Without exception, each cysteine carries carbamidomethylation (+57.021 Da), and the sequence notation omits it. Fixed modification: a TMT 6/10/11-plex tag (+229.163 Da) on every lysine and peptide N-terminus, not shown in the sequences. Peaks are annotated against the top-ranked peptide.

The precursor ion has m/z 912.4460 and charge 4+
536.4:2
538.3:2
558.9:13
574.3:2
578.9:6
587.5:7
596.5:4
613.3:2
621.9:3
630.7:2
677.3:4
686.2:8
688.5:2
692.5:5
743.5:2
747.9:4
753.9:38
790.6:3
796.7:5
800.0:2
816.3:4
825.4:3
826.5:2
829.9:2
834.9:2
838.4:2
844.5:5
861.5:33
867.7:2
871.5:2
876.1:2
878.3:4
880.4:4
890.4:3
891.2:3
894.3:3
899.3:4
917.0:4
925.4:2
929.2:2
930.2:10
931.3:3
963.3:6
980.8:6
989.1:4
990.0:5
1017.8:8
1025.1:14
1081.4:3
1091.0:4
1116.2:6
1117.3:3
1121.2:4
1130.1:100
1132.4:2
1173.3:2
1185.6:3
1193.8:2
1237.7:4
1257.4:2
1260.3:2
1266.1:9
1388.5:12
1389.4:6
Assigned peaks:
* 861.5 = y14++
* 1081.4 = y18++
* 1130.1 = y19++
* 753.9 = y19+++
* 1266.1 = y22++
* 816.3 = b5
* 1116.2 = b7
* 558.9 = b7++
* 1173.3 = b8
* 1260.3 = b9
* 1388.5 = b10
* 899.3 = b14++
* 963.3 = b15++
* 1132.4 = b18++
* 930.2 = y6 or b6
* 1025.1 = y17++ or y26+++
* 1117.3 = b7 13C
* 1389.4 = b10 13C
Sequences that fit:
* QTN[Deamidated]NQNWGSQPIAQQPLQGGDHSGNYGYK (confidence 0.55)
* Q[Deamidated]TNNQNWGSQPIAQQPLQGGDHSGNYGYK (confidence 0.25)
* QTNN[Deamidated]QNWGSQPIAQQPLQGGDHSGNYGYK (confidence 0.15)
Protein's organism: Homo sapiens

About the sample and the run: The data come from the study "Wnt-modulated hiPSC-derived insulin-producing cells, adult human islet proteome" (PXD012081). Sample source (organism): Homo sapiens. Sample conditions: run type: fraction series; material: hiPSC-derived pancreatic endocrine cells and adult pancreatic islets (mixed in TMT pool); extract: basic pH reversed-phase peptide fraction. Cleavage enzyme: trypsin. Data were collected with CID fragmentation on Orbitrap Fusion. Expect fragment mass errors of up to 0.5 m/z.